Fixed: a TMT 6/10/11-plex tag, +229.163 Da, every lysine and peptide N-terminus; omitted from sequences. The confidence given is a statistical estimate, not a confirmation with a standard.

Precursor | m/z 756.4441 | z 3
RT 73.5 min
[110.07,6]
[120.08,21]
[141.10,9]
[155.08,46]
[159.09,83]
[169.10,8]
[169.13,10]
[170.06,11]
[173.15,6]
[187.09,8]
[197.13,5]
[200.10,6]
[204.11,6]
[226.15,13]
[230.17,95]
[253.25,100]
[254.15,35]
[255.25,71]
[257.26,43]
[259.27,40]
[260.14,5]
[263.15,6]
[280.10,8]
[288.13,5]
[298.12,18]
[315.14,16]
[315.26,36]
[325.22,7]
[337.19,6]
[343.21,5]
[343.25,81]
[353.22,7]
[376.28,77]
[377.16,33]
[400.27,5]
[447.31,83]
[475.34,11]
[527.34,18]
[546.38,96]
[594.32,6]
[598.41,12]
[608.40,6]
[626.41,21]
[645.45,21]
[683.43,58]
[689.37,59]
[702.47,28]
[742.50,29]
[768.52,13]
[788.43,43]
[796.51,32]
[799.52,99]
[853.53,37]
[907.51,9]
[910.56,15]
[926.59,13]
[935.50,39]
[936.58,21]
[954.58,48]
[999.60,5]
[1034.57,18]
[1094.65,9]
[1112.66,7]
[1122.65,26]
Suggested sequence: IPSVGLGTWQAEPGVVAK, confident
Error: +0.6 ppm
Intensity explained: 62%
Bonds covered: 14 of 17
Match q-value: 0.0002
From protein: NADPH-dependent aldo-keto reductase (KIW84_076560, A0A9D4W070)
Organism: Pisum sativum
Fragment matches:
376.28 → y1
447.31 → y2
546.38 → y3
645.45 → y4
702.47 → y5
799.52 → y6
400.27 → y6^2
999.60 → y8
343.25 → b1
527.34 → b3
626.41 → b4
683.43 → b5
796.51 → b6
853.53 → b7
954.58 → b8
910.56 → y7-18
608.40 → b4-18
1122.65 → b9-18
315.26 → a1
598.41 → a4
768.52 → a6
926.59 → a8
155.08 → internal-PG
200.10 → internal-QA
254.15 → internal-PGV
260.14 → internal-TW-28
288.13 → internal-TW
315.14 → internal-WQ
353.22 → internal-PGVV
159.09 → imm. W
230.17 → cleaved tag
Apparently also in the isolation window: LSSGDVFVIPAGHPVSVK, 3+, precursor 756.45. Ions: y2 475.34, b5 689.37, b6 788.43, b7 935.50, b8 1034.57

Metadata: The biological source of the sample is Lathyrus oleraceus subsp. oleraceus. Sample details: material: seed protein isolate. Peptides were produced with trypsin as the protease. Data acquired on Q Exactive.